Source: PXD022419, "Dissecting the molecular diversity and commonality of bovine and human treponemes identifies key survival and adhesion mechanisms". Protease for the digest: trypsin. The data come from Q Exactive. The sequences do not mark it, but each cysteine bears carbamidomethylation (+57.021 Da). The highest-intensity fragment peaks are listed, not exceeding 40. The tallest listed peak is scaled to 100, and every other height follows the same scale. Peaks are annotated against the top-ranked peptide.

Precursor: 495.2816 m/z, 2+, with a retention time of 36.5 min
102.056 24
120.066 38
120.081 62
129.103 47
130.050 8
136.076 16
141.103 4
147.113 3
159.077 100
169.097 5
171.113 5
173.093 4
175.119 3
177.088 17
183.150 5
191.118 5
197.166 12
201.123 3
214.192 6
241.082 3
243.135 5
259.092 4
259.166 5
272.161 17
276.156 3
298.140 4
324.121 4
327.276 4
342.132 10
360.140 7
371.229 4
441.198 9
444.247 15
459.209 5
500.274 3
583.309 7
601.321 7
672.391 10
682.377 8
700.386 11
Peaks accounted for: [(159.077, "y_2-H2O"), (120.066, "y_1"), (102.056, "y_1-H2O"), (177.088, "y_2"), (272.161, "y_3-H2O"), (700.386, "b_6"), (342.132, "internal EET-H2O"), (672.391, "a_6"), (682.377, "b_6-H2O"), (601.321, "b_5"), (583.309, "b_5-H2O"), (360.140, "internal EET"), (214.192, "a_2"), (243.135, "internal IE"), (171.113, "internal LG"), (459.209, "internal EETV"), (259.092, "internal EE"), (371.229, "b_3"), (500.274, "b_4"), (241.082, "internal EE-H2O"), (201.123, "internal TV")]
Best candidate: KIEETVLGT - 99%
Monoisotopic mass: 988.5441 Da | Error: +4.6 ppm | From protein: Uracil phosphoribosyltransferase (upp, A0A0B7GS01) | Position in protein: 346-354 | Residues whose order the peaks leave open: K1-E3